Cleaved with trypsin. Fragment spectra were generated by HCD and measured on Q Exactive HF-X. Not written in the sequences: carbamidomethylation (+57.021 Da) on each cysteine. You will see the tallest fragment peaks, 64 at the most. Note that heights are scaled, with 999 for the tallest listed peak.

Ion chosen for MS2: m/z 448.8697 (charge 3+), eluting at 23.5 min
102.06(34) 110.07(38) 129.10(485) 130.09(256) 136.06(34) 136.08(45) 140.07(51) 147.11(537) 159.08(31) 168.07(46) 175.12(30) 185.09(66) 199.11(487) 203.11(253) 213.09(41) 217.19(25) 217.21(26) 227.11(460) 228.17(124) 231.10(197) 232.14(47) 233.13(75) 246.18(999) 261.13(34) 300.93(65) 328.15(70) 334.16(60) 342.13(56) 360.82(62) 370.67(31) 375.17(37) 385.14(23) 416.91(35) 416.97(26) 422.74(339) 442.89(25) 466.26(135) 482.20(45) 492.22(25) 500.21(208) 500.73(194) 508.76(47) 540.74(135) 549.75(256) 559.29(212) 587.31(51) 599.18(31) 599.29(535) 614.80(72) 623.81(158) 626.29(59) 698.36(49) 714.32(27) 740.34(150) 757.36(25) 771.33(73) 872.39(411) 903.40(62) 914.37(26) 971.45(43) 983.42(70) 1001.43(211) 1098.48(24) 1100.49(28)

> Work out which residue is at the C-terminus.
R, that is, arginine.

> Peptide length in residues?
11 amino acid residues.

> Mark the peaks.
E immonium = 102.06; H immonium = 110.07; Y immonium = 136.08; y1 = 175.12; a2 = 203.11; b2-18 = 213.09; b2 = 231.10; y2 = 232.14; y8^3 = 334.16; y6^2 = 370.67; y4 = 466.26; y8-17^2 = 492.22; y8^2 = 500.73; y5 = 626.29; y6 = 740.34; y7 = 903.40; y8-17 = 983.42

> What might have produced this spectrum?
TENPYNCPHGR (very strong)